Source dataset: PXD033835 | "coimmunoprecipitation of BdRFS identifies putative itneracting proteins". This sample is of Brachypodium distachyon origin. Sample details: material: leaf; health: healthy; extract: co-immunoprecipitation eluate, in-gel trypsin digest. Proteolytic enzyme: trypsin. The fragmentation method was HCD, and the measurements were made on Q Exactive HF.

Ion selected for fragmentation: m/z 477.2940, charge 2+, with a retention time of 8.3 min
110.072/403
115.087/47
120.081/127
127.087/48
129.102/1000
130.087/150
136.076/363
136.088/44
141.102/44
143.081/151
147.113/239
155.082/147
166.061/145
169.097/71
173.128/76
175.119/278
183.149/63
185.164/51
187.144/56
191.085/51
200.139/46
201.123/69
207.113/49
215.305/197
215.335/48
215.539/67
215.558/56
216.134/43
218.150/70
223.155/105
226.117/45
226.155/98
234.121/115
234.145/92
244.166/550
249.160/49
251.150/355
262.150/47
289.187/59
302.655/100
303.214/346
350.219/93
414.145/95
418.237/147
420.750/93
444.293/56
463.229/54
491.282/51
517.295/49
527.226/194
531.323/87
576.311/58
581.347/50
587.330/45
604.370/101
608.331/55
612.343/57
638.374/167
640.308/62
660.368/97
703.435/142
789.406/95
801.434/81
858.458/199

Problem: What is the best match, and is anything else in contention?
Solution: LHVLSGLSK
Chance of being right: 99%
Close rivals: none found

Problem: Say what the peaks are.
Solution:
imm. H: 110.07
y1-H2O: 129.10
y1-NH3: 130.09
y1: 147.11
y2-H2O: 216.13
a2: 223.16
y2: 234.15
b2: 251.15
b3: 350.22
y8^2: 420.75
y5: 491.28
y6: 604.37
y7: 703.44

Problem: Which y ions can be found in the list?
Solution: y1, y2, y5, y6, y7 and y8.

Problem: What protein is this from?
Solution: Obg-like ATPase 1 (LOC100824531, I1GMN0), residues 112 to 120.